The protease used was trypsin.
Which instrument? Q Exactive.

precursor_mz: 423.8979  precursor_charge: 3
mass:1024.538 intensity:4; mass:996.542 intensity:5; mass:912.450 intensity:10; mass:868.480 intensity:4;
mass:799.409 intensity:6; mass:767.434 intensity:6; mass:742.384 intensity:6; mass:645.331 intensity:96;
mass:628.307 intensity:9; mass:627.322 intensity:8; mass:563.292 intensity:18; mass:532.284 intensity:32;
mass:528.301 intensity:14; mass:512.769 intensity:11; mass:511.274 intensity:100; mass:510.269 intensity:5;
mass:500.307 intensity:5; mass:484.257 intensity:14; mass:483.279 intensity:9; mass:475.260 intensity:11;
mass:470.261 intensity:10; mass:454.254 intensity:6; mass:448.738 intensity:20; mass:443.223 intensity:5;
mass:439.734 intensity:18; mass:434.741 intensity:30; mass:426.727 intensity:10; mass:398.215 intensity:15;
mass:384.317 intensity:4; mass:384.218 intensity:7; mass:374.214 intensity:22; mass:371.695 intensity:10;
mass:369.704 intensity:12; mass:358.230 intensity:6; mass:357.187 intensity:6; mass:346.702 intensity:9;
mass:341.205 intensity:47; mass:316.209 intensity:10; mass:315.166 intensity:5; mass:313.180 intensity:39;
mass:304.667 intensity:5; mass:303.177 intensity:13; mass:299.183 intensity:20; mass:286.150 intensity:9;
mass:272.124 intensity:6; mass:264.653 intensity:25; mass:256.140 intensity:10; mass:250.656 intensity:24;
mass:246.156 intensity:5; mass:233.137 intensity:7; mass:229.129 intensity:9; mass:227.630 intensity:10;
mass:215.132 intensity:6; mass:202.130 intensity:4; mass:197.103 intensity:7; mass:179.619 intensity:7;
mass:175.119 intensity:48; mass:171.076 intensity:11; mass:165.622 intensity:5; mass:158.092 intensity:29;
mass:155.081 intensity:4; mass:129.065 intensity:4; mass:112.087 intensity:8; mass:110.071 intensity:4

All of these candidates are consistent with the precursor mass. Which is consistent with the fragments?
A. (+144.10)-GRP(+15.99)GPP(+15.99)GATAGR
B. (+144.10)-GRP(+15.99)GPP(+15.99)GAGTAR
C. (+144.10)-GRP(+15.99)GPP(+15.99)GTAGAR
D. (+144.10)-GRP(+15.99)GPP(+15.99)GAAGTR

Best fit: C
Matching b and y ions: 18 for A, 19 for B, 22 for C and 16 for D.

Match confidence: 90%
Annotation: 511.274 (b4-NH3), 645.331 (y7), 175.119 (y1), 341.205 (b2-NH3), 313.180 (b5++), 532.284 (y6), 158.092 (y1-NH3), 264.653 (b4++), 374.214 (y4), 448.738 (b8++), 439.734 (b8-H2O++), 398.215 (b7++), 484.257 (b9++), 528.301 (b4), 303.177 (y3), 369.704 (b6++), 475.260 (y5), 171.076 (internal P(+15.99)G), 512.769 (b10++), 227.630 (b3-NH3++), 256.140 (b4-NH3++), 912.450 (y10), 371.695 (y8++), 628.307 (y7-NH3), 229.129 (y2-NH3), 286.150 (y3-NH3), 112.087 (Imm-R-NH3), 627.322 (y7-H2O), 179.619 (b2++), 799.409 (y9), 742.384 (y8), 358.230 (b2), 272.124 (internal P(+15.99)GT), 357.187 (y4-NH3), 454.254 (b3-NH3), 500.307 (a4), 246.156 (y2), 304.667 (b5-NH3++), 155.081 (internal GP), 202.130 (b1), 129.065 (internal AG)